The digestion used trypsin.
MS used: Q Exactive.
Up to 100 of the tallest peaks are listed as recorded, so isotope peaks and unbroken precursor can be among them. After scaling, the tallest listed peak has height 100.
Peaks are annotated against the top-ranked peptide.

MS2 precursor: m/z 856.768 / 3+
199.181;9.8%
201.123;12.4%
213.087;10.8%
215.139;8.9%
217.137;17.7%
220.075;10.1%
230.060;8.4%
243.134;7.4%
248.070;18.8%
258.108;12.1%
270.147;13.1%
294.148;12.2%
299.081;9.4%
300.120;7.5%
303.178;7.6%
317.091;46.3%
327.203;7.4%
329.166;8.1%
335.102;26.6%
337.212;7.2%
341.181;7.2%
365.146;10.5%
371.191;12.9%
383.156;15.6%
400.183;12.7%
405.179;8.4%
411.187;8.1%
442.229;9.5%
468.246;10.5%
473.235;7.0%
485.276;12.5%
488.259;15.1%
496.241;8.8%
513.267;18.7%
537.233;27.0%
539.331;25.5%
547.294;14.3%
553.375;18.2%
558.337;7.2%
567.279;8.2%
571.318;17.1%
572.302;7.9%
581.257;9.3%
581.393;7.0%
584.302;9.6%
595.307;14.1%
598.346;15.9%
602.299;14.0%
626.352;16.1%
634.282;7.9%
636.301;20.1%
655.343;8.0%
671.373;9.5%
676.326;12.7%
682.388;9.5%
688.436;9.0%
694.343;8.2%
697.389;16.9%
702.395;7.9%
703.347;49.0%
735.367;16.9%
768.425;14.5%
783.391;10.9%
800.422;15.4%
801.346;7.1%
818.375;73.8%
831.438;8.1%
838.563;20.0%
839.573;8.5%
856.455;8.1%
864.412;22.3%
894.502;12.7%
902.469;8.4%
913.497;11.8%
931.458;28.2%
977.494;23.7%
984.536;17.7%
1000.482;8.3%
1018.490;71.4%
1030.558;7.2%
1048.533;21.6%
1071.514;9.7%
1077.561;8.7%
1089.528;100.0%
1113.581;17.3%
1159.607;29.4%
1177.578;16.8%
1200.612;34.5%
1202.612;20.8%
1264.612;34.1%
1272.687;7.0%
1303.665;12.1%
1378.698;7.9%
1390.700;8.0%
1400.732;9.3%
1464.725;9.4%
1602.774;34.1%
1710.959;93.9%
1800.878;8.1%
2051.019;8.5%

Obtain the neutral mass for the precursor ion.
Mass (neutral) 2567.282 Da, computed as (m/z − 1.00728) × 3.

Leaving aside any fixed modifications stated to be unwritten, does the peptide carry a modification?
No modifications to list.

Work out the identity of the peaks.
- 303.178: y2 +QR
- 488.259: y4 +GQ
- 602.299: y5 +N
- 703.347: y6 +T
- 818.375: y7 +D
- 931.458: y8 +L
- 1018.490: y9 +S
- 1089.528: y10 +A
- 1202.612: y11 +I
- 1303.665: y12 +T
- 1390.700: y13 +S
- 1602.774: y15 +PD
- 1800.878: y17 +PT
- 400.183: b4
- 513.267: b5 +L
- 626.352: b6 +L
- 697.389: b7 +A
- 768.425: b8 +A
- 801.346: y7-NH3
- 1000.482: y9-H2O
- 1071.514: y10-H2O
- 383.156: b4-NH3
- 496.241: b5-NH3
- 270.147: APT internal
- 300.120: PDS internal
- 341.181: AAPT internal
- 371.191: QEL internal
- 411.187: PTPD internal
- 442.229: AQEL internal

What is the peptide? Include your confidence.
AAQELLAAPTPDSTIASLDTNGQQR
Confidence: confident, 99%

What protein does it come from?
Coiled-coil domain-containing protein 12 (LOC112295744, A0A2K1IZB0, Physcomitrium patens), residues 21 to 45.

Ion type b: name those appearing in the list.
b4, b5, b6, b7 and b8.

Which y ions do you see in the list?
y2, y4, y5, y6, y7, y8, y9, y10, y11, y12, y13, y15 and y17.